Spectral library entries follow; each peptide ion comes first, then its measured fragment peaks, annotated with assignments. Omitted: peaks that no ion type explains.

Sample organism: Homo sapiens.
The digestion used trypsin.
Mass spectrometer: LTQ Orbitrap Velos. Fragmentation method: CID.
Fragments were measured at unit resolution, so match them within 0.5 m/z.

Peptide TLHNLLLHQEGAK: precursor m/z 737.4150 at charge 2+
275.2 -> 486 y3, 334.2 -> 316 b3-H2O, 352.2 -> 660 b3, 386.3 -> 257 y4-H2O, 404.3 -> 362 y4, 466.2 -> 500 b4, 514.2 -> 332 y5-H2O, 515.2 -> 657 y5-NH3
532.2 -> 770 y5, 551.3 -> 273 a5, 579.3 -> 1212 b5, 580.3 -> 302 b5 iso1, 628.9 -> 884 b11 2+, 630.5 -> 10000 y11 2+, 651.3 -> 380 y6-H2O, 664.5 -> 1687 b12 2+ or a6
669.3 -> 2708 y6, 670.3 -> 706 y6 iso1, 674.4 -> 471 b6-H2O, 687.0 -> 569 y12 2+, 692.4 -> 2178 b6, 693.4 -> 473 b6 iso1, 728.6 -> 1036 parent-H2O 2+, 782.4 -> 2886 y7
783.4 -> 802 y7 iso1, 787.5 -> 261 b7-H2O, 788.4 -> 331 b7-NH3, 805.4 -> 1294 b7, 806.5 -> 476 b7 iso1, 895.4 -> 2935 y8, 896.5 -> 1107 y8 iso1, 942.5 -> 905 b8
943.5 -> 395 b8 iso1, 1008.6 -> 1661 y9, 1009.6 -> 671 y9 iso1, 1070.5 -> 454 b9, 1105.6 -> 241 y10-NH3, 1122.6 -> 2451 y10, 1123.6 -> 1305 y10 iso1, 1199.7 -> 701 b10
1200.7 -> 385 b10 iso1, 1259.6 -> 344 y11, 1327.7 -> 267 b12
Probability: 0.99

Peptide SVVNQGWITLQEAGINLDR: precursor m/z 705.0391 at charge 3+
517.3 -> 4429 y4, 585.3 -> 1315 b6, 615.4 -> 2102 y11 2+, 630.4 -> 2356 y5, 672.0 -> 3792 y12 2+, 678.6 -> 3975 b12 2+, 687.4 -> 10000 y6, 688.3 -> 2109 y6 iso1
742.6 -> 4017 b14 2+, 758.5 -> 3966 y7, 857.7 -> 1351 y15 2+, 884.4 -> 2249 b8, 887.5 -> 3513 y8, 912.7 -> 2602 b17 2+, 914.7 -> 2595 y16 2+, 1015.6 -> 1992 y9
Probability: 0.99

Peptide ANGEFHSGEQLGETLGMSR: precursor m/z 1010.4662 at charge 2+
450.3 -> 2156 y4, 563.4 -> 1655 y5, 628.3 -> 1310 a6, 639.4 -> 842 b6-NH3, 656.3 -> 2888 b6, 657.3 -> 798 b6 iso1, 664.4 -> 4561 y6, 665.5 -> 1401 y6 iso1
725.6 -> 786 b7-H2O, 726.3 -> 1251 b7-NH3, 743.4 -> 3591 b7, 744.4 -> 1364 b7 iso1, 751.6 -> 5010 y14 2+, 793.5 -> 1287 y7, 825.1 -> 5132 y15 2+, 850.5 -> 8218 y8
851.5 -> 3384 y8 iso1, 911.4 -> 1073 b9-H2O, 918.2 -> 4932 y17 2+, 929.4 -> 2729 b9, 930.5 -> 1306 b9 iso1, 963.5 -> 4646 y9, 964.6 -> 1958 y9 iso1, 975.2 -> 1282 y18 2+
1001.7 -> 1490 parent-H2O 2+, 1057.4 -> 2223 b10, 1058.5 -> 1582 b10 iso1, 1074.6 -> 1285 y10-NH3, 1091.7 -> 3879 y10, 1092.7 -> 1920 y10 iso1, 1170.6 -> 3691 b11, 1171.6 -> 1857 b11 iso1
1220.8 -> 1650 y11, 1277.7 -> 6890 y12, 1278.7 -> 5312 y12 iso1, 1346.8 -> 1478 y13-H2O, 1347.8 -> 1112 y13-H2O iso1, 1356.7 -> 2224 b13, 1357.7 -> 1349 b13 iso1, 1364.7 -> 10000 y13
1365.7 -> 7812 y13 iso1, 1501.8 -> 3062 y14, 1502.8 -> 2651 y14 iso1, 1553.8 -> 952 b15-NH3, 1570.9 -> 1210 b15
Probability: 0.99

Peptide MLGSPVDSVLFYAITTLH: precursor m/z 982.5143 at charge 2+
389.2 -> 1263 b4, 471.4 -> 2749 y4, 584.3 -> 2308 y5, 655.3 -> 4695 y6, 656.4 -> 1587 y6 iso1, 690.6 -> 1304 y12 2+, 788.7 -> 4006 y14 2+, 800.5 -> 1279 y7-H2O
818.4 -> 7520 y7, 819.5 -> 2454 y7 iso1, 868.6 -> 1892 b9-H2O, 965.6 -> 10000 y8, 966.6 -> 4976 y8 iso1, 1078.8 -> 9556 y9, 1079.7 -> 4482 y9 iso1, 1128.7 -> 1753 b11-H2O
1146.7 -> 1183 b11, 1177.5 -> 2739 y10, 1264.8 -> 3176 y11, 1291.6 -> 1278 b12-H2O, 1309.9 -> 1078 b12, 1379.8 -> 4211 y12, 1380.9 -> 2922 y12 iso1, 1576.0 -> 8936 y14
1576.9 -> 5015 y14 iso1, 1720.2 -> 1163 y16
Probability: 0.99